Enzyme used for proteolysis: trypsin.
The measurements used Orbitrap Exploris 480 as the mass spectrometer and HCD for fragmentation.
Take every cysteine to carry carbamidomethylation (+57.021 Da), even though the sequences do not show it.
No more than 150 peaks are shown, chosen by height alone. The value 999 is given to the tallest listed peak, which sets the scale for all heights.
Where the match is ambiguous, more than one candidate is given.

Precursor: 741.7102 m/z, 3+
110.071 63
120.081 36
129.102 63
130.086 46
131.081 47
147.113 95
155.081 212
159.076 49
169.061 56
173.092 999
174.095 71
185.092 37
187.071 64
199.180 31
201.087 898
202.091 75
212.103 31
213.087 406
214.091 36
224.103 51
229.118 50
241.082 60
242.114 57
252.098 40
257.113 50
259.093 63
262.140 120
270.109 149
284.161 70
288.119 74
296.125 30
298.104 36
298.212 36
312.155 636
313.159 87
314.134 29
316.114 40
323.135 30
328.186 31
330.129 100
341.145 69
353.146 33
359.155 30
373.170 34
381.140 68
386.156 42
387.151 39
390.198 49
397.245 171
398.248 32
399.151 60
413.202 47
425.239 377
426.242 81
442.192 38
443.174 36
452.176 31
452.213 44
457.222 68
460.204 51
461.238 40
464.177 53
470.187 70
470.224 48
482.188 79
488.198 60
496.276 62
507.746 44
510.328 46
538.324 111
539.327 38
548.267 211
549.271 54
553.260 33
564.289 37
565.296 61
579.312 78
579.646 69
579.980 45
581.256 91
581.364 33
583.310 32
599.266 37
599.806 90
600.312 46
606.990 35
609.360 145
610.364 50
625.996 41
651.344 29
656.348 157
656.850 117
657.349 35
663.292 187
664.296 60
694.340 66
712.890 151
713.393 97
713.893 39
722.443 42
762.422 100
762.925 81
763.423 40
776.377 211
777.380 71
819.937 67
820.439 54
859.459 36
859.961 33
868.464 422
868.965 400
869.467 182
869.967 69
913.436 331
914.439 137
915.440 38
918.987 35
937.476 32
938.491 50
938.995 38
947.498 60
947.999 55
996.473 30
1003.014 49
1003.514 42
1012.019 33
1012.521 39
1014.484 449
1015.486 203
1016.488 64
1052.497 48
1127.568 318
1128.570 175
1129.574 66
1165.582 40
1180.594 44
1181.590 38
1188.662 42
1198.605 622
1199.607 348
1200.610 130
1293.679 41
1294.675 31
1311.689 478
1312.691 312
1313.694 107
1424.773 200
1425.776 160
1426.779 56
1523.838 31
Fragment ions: y(1) 147.11, y(2) 262.14, y(3) 390.20, y(4) 461.24, y(5) 548.27, y(6) 663.29, y(7) 776.38, y(8) 913.44, y(8)(2+) 457.22, y(9) 1014.48, y(9)(2+) 507.75, y(10) 1127.57, y(10)(2+) 564.29, y(11) 1198.61, y(11)(2+) 599.81, y(12) 1311.69, y(12)(2+) 656.35, y(13) 1424.77, y(13)(2+) 712.89, y(14) 1523.84, y(14)(2+) 762.42, y(15)(2+) 819.94, y(16)(2+) 868.46, y(17)(2+) 918.99, y(18)(2+) 947.50, y(19)(2+) 1012.02, b(2) 201.09, b(3) 330.13, b(4) 387.15, b(5) 488.20, y(1)-H2O 129.10, y(1)-NH3 130.09, y(3)-NH3 373.17, y(9)-H2O 996.47, y(11)-H2O 1180.59, y(12)-H2O 1293.68, y(16)-H2O(2+) 859.46, y(18)-H2O(2+) 938.49, y(19)-H2O(2+) 1003.01, b(5)-H2O 470.19, a(2) 173.09, a(4) 359.16, a(5) 460.20, GT-CO internal 131.08, GT internal 159.08, EG-H2O internal 169.06, PD-CO internal 185.09, EG internal 187.07, PD internal 213.09, LD internal 229.12, EE-H2O internal 241.08, EE internal 259.09, EGT-H2O internal 270.11, EGT internal 288.12, TPD-H2O internal 296.13, EEG-H2O internal 298.10, IIA internal 298.21, PDV internal 312.16, TPD internal 314.13, EEG internal 316.11, DVI internal 328.19, TPDV internal 413.20, PDVI internal 425.24, PDVII internal 538.32, PDVIIA internal 609.36, imm H 110.07, a(2) 13C 174.10, b(2) 13C 202.09, PD internal 13C 214.09, PDV internal 13C 313.16, PDVI internal 13C 426.24, PDVII internal 13C 539.33, y(5) 13C 549.27, y(11)(2+) 13C 600.31, PDVIIA internal 13C 610.36, y(12)(2+) 13C 656.85, y(12)(2+) 13C2 657.35, y(6) 13C 664.30, y(13)(2+) 13C 713.39, y(13)(2+) 13C2 713.89, y(14)(2+) 13C 762.93, y(14)(2+) 13C2 763.42, y(7) 13C 777.38, y(15)(2+) 13C 820.44, y(16)-H2O(2+) 13C 859.96, y(16)(2+) 13C 868.97, y(16)(2+) 13C2 869.47, y(16)(2+) 13C3 869.97, y(8) 13C 914.44, y(8) 13C2 915.44, y(18)-H2O(2+) 13C 939.00, y(18)(2+) 13C 948.00, y(19)-H2O(2+) 13C 1003.51, y(19)(2+) 13C 1012.52, y(9) 13C 1015.49, y(9) 13C2 1016.49, y(10) 13C 1128.57, y(10) 13C2 1129.57, y(11)-H2O 13C 1181.59, y(11) 13C 1199.61, y(11) 13C2 1200.61, y(12)-H2O 13C 1294.68, y(12) 13C 1312.69, y(12) 13C2 1313.69, y(13) 13C 1425.78, y(13) 13C2 1426.78
Call: AEEGTPDVIIALTHLDSAQDK
ID confidence: very high
Modified residues: none; Calculated mass: 2222.1067 Da; Precursor error: +1.0 ppm; Matched intensity: 85%; Stretches of unproven order: A1-E2